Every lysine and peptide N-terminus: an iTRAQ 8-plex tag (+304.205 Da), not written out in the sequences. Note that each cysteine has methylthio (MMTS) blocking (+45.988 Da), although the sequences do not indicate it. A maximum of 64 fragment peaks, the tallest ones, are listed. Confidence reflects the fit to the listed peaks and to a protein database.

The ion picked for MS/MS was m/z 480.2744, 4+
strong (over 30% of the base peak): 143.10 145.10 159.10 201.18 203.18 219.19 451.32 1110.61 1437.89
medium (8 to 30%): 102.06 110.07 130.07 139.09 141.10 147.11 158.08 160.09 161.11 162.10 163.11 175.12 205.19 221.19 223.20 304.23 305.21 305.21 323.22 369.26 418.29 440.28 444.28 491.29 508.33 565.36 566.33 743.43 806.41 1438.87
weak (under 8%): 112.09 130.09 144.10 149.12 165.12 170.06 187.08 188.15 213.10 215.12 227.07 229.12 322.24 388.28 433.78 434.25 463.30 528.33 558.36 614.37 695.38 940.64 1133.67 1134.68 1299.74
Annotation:
mz,ion
451.32,y1 +K
695.38,y3 +ED
369.26,b1^2 +K
433.78,b2^2 +E
1110.61,b4 +ED
305.21,intact tag
Peptide call: KEEDLEDK
Estimated probability: 90%
Other contenders: none in contention
Molecular formula: C62[13C]21H140N19[15N]3O28
Bonds covered: 5 of 7
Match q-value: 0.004
Protein: Heat shock protein 105 kDa (HSPH1, Q92598)
Location: 824-831
Protein's organism: Homo sapiens
Precursor neutral mass: 1917.068 Da
Stretches of unproven order: E3-D4, E6-D7

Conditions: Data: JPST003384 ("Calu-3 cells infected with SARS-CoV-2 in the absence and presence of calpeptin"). Sample species: Homo sapiens. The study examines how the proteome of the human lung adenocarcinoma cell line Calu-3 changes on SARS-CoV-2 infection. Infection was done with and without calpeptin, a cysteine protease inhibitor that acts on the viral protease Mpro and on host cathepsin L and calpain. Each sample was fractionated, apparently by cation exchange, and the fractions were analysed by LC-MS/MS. Experimental condition: strain: Calu-3; material: cells. The digestion used trypsin. Instrument: TripleTOF 5600.